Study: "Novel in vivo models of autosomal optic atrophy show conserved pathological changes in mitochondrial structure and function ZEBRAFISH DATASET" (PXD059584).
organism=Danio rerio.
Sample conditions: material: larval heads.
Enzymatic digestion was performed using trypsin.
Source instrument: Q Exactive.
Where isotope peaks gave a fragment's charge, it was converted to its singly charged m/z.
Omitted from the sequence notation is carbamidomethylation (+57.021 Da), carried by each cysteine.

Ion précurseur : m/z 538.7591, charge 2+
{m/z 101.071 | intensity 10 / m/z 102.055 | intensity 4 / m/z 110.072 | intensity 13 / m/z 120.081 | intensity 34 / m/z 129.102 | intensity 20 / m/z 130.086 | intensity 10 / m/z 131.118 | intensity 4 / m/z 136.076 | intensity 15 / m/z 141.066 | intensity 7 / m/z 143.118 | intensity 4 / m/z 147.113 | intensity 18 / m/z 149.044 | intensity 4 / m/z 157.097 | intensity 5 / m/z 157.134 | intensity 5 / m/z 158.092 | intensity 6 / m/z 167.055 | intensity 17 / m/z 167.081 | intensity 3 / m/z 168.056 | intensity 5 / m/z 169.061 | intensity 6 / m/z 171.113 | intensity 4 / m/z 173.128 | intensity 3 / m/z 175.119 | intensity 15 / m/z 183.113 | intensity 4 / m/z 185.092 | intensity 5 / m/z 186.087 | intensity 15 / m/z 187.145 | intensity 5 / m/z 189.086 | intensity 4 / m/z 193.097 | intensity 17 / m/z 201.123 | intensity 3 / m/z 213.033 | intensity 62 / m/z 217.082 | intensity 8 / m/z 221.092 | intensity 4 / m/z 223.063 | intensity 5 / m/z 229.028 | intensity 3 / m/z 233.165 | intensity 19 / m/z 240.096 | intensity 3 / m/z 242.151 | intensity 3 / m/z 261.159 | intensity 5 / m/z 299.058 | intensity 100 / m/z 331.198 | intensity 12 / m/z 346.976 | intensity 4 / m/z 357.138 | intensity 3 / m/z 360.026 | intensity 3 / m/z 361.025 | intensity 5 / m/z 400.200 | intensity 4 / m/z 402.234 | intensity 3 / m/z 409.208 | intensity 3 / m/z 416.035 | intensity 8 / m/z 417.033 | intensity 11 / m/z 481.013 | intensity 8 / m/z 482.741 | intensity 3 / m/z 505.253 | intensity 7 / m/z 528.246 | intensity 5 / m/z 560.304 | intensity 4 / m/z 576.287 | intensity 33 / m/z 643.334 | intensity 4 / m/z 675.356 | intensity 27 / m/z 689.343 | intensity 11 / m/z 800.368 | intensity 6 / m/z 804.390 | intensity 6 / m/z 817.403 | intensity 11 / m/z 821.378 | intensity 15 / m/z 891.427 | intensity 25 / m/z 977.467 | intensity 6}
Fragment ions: 101.07 [Imm-Q], 102.06 [Imm-E], 158.09 [a2], 169.06 [b2-NH3], 175.12 [y1], 186.09 [b2], 505.25 [y3], 576.29 [y4], 675.36 [y5], 891.43 [y7]
Peptide call: ANSEVAQW[Oxidation]R (0.75)
Precursor neutral mass: 1075.504 Da